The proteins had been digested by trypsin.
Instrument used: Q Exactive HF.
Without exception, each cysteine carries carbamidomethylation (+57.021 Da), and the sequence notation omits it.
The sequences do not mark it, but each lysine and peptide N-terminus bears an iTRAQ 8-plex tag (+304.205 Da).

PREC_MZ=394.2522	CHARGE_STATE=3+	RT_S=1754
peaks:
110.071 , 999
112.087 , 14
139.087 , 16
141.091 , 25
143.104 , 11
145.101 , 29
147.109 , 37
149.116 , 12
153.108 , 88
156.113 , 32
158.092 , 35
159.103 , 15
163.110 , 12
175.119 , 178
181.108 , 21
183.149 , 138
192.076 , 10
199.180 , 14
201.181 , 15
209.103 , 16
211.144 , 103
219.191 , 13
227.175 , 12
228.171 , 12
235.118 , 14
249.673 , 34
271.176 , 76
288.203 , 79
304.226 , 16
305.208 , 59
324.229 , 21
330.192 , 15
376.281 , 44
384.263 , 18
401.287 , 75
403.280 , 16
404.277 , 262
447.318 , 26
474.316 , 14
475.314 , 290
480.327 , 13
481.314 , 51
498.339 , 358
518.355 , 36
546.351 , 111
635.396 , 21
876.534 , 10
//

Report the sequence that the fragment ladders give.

At charge 3+, a precursor m/z of 394.2522 gives a neutral mass of 1179.735 Da.

y fragments, read from the C-terminus, starting with one water and one proton (19.018):
y1 175.119: +156.101 = R
y2 288.203: +113.084 = L/I
y3 401.287: +113.084 = L/I
y4 498.339: +97.052 = P
y5 635.396: +137.057 = H
Remaining mass between the last y ion and MH+: 545.35 = tentatively L/I + Q, after taking off the terminal +304.21, order unknown

b series, read from the N-terminus, starting from a proton (1.007):
b1 404.277: +403.270 = V with the terminal +304.21
b2 475.314: +71.037 = A
b3 546.351: +71.037 = A

The matched peptide reads VAAHPILR and has a calculated mass of 1179.739 Da. The steps do not tell L from I, so the letters chosen there are not shown by the ladders.

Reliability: very high
Marked peaks: imm(H) = 110.071; imm(R-NH3) = 112.087; y1-NH3 = 158.092; y1 = 175.119; internal AH-CO = 181.108; internal PI-CO = 183.149; internal IL-CO = 199.180; internal AH = 209.103; internal PI = 211.144; internal IL = 227.175; internal HP = 235.118; y4^2 = 249.673; y2-NH3 = 271.176; y2 = 288.203; internal PIL = 324.229; a1 = 376.281; y3-NH3 = 384.263; y3 = 401.287; b1 = 404.277; a2 = 447.318; b2 = 475.314; y4-H2O = 480.327; y4-NH3 = 481.314; y4 = 498.339; a3 = 518.355; b3 = 546.351; y5 = 635.396